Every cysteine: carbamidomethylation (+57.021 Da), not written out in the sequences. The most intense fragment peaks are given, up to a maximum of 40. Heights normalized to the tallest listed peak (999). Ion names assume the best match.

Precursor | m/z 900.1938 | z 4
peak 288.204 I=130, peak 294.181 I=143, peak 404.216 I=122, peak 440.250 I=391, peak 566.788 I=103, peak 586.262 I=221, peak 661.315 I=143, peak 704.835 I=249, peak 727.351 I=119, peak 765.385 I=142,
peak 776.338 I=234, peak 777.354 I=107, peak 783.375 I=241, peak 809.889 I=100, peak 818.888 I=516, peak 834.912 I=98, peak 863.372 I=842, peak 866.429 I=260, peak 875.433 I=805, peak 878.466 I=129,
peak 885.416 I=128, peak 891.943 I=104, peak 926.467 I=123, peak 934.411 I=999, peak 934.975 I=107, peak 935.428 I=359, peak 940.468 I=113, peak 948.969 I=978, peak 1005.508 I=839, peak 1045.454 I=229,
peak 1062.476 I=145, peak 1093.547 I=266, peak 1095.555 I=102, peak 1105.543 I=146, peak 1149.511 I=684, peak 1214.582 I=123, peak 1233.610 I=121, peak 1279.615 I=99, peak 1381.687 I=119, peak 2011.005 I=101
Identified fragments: 404.216 [y3]; 440.250 [internal-PTLQ]; 661.315 [y5]; 776.338 [y6]; 783.375 [b14²⁺]; 809.889 [b15-H2O²⁺]; 818.888 [b15²⁺]; 863.372 [y7]; 866.429 [b16-H2O²⁺]; 875.433 [b16²⁺]; 885.416 [b8]; 934.411 [y8]; 948.969 [b17²⁺]; 1005.508 [b18²⁺]; 1045.454 [y9-NH3]; 1062.476 [y9]; 1095.555 [b20-H2O²⁺]; 1149.511 [y10]
Peptide matches: {"EVIGYEGHPFALHDALFIPTLQSQASDEQQEK": "90%"}
Mods: none
Monoisotopic mass: 3596.7423 Da
Mass error: +1.0 ppm
Share of listed intensity explained: 71%
Backbone bonds with an ion: 13 of 31
Protein's organism: Caenorhabditis elegans
Precursor neutral mass: 3596.746 Da
Order taken from the database: E1-H8, P9-D14, P19-Q22, E28-Q29, Q30-K32

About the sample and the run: Species of origin: Caenorhabditis elegans. Conditions of this sample: material: whole animals, neuronal proteins labelled by TurboID; genotype: pan-neuronal pkc-1(A160E) gain of function; pan-neuronal TurboID; time: young adult; extract: streptavidin-enriched proteins, total peptides. Digest: trypsin. Fragment spectra were generated by HCD and measured on Q Exactive HF.